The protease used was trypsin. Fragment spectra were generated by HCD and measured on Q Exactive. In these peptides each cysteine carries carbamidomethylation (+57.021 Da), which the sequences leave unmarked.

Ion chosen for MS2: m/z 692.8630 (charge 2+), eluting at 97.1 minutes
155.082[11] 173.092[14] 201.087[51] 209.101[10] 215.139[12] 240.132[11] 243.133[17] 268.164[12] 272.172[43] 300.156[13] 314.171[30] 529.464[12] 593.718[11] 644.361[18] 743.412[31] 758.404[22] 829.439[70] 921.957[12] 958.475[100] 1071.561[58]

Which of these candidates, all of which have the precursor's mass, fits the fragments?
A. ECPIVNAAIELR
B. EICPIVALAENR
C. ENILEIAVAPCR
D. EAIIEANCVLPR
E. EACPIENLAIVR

Select D (EAIIEANCVLPR).

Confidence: 99%
Interpreted peaks:
173.09,a(2)
201.09,b(2)
215.14,int. IE-CO
243.13,int. IE
272.17,y(2)
314.17,b(3)
644.36,y(5)
758.40,y(6)
829.44,y(7)
958.48,y(8)
1071.56,y(9)